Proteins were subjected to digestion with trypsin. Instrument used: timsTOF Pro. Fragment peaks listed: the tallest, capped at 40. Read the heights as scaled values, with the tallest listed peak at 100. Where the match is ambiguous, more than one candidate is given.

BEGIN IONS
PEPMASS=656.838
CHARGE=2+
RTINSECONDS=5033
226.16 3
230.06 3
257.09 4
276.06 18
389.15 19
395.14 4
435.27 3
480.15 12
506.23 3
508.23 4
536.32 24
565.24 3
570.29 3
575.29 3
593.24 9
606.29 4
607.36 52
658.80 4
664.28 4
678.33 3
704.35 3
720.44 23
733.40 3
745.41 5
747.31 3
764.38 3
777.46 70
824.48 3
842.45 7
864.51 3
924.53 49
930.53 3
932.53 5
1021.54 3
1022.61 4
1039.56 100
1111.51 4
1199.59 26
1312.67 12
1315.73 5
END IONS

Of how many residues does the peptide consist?
Its length is 11 residues.

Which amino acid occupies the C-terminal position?
Arginine, i.e. R.

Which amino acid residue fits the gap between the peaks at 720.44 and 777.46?
Observed 57.02, residue mass 57.02, matched to glycine (G).

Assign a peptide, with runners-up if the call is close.
IC[Carbamidomethyl]DFGLATLFR
P(correct): 0.99

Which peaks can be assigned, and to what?
y(3)+ = 435.27, y(4)+ = 536.32, y(5)+ = 607.36, y(6)+ = 720.44, y(7)+ = 777.46, y(8)+ = 924.53, y(9)+ = 1039.56, y(10)+ = 1199.59, b(3)+ = 389.15, b(5)+ = 593.24, y(9)-H2O+ = 1021.54, precursor+ = 1312.67, internal C[Carbamidomethyl]D = 276.06, internal C[Carbamidomethyl]DFG = 480.15

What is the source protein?
non-specific serine/threonine protein kinase (EDS130_LOCUS14593, A0A815T9T7, Adineta ricciae), residues 139 to 149; it is shared, with other genes numbering 4.